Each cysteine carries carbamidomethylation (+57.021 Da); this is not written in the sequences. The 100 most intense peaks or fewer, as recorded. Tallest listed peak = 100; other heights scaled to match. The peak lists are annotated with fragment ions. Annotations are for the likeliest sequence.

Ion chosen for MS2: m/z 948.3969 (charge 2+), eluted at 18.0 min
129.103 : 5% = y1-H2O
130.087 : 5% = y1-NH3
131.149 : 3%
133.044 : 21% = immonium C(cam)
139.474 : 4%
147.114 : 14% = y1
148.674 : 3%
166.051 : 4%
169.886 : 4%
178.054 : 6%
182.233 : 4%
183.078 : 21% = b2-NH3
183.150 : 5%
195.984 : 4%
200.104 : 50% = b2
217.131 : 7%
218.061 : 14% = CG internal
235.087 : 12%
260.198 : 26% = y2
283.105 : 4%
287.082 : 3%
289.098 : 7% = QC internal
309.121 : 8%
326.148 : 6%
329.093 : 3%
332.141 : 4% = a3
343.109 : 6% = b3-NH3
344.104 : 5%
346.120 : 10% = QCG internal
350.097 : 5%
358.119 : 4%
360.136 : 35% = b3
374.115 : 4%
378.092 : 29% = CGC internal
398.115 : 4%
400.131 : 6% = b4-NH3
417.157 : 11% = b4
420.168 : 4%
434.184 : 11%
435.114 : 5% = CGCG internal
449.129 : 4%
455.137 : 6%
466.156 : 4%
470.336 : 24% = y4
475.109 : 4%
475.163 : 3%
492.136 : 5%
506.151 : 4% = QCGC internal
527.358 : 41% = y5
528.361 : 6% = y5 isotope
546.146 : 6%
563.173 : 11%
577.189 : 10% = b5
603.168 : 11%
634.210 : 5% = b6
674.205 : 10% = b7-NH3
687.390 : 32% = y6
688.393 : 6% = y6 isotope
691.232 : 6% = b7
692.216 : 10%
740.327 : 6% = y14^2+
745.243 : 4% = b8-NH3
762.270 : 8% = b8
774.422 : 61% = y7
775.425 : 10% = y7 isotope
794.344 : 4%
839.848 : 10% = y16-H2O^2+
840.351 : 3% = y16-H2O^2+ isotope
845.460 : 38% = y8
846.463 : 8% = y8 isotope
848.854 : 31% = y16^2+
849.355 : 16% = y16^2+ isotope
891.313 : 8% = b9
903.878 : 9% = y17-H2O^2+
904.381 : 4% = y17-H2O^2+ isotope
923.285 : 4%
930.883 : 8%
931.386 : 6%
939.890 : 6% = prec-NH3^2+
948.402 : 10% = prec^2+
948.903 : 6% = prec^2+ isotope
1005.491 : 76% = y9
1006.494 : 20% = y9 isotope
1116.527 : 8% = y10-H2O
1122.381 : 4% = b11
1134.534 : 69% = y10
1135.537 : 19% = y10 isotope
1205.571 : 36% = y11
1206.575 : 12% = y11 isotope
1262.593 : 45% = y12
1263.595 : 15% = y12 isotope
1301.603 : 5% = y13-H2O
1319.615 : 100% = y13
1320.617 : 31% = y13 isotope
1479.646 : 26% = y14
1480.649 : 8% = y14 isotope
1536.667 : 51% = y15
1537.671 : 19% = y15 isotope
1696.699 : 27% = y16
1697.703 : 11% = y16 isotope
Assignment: AQCGCGGAECASCGPILK [99%]
Modifications: only the fixed ones
Explained intensity: 86%
Cleavages seen: 15 of 17
Measured neutral mass: 1894.779 Da
Specificity: one end was not made by the enzyme
Residues the ladder does not order: A1-Q2, P15-I16

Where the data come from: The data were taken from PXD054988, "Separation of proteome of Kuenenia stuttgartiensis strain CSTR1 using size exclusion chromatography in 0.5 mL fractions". Source species: Candidatus Kuenenia stuttgartensis. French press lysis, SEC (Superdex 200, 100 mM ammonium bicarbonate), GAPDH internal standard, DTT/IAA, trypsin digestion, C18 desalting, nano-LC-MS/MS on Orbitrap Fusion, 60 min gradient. Sample details: run type: fraction series; strain: CSTR1; material: cell extract; extract: size exclusion fraction F18 (0.5 mL); fraction: F18. Peptides were produced with trypsin as the protease. Which instrument and fragmentation? Orbitrap Fusion and HCD.